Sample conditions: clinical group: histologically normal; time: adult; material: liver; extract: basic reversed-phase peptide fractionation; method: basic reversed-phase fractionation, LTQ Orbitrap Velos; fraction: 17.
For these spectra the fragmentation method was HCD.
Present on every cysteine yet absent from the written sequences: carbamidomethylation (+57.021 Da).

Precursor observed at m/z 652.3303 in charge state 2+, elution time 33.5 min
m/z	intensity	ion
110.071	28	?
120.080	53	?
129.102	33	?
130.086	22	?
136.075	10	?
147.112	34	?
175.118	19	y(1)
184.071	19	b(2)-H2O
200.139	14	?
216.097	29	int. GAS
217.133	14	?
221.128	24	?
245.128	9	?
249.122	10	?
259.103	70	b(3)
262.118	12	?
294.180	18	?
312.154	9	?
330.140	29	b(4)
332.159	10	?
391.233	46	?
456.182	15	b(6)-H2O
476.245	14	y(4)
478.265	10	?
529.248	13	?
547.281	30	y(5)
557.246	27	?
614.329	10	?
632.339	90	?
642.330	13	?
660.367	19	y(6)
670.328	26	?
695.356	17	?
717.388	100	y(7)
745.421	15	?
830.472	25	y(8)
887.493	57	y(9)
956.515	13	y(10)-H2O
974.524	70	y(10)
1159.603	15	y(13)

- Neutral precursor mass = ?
  M = (m/z − 1.00728) × 2 = 1302.646 Da.

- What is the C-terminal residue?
  Arginine, symbol R.

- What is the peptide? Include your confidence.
  [Carbamyl]-TGGASGLGLATAER, probability 99%

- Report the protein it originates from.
  3-hydroxyacyl-CoA dehydrogenase type-2 (HSD17B10, Q99714), residues 16 to 29.

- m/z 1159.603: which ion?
  The peak at m/z 1159.603 comes from y(13), that is, the last 13 residues (GGASGLGLATAER), charge 1+.